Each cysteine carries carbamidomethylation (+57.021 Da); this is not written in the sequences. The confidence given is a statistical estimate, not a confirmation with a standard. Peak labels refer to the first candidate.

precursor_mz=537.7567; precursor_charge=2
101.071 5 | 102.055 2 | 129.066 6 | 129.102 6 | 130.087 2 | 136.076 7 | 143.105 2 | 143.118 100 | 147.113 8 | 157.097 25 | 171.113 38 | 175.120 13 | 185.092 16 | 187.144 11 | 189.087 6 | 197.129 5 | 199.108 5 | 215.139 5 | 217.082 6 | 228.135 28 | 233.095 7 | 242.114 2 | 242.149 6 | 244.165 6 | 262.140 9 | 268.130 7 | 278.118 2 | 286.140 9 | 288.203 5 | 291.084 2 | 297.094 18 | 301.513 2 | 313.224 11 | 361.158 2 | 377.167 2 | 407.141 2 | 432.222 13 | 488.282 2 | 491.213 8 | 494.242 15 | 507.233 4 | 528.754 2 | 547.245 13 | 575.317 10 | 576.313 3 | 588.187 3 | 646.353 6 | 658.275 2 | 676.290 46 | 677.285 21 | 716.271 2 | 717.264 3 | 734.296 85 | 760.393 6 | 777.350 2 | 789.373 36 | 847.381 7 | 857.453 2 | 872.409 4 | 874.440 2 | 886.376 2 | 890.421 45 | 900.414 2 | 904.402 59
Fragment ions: 102.055 -> imm E | 129.102 -> y_1-18 | 130.087 -> y_1-17 | 143.118 -> a_2 | 147.113 -> y_1 | 157.097 -> VG internal | 171.113 -> b_2 | 228.135 -> b_3 | 262.140 -> y_2 | 377.167 -> y_3 | 491.213 -> y_4 | 528.754 -> p-18(2+) | 717.264 -> y_7-17 | 734.296 -> y_7 | 847.381 -> y_8 | 904.402 -> y_9
Shortlist:
1. AVGIGGENDDK, probability 0.99
PTMs: none | Precursor mass error: -0.1 ppm | Intensity explained: 48% | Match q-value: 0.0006 | From protein: Microprocessor complex subunit DGCR8 (DGCR8, A0A1D5PPX8) | Position in protein: 172-182 | Organism: Gallus gallus | Measured neutral mass: 1073.499 Da | Order taken from the database: A1-V2, G5-E7

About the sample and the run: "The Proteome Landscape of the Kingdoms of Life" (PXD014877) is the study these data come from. Recorded for this sample: organism: Gallus gallus; fraction: high-pH fraction 7. The proteins had been digested by trypsin. Precursors were fragmented using HCD; instrument: Q Exactive.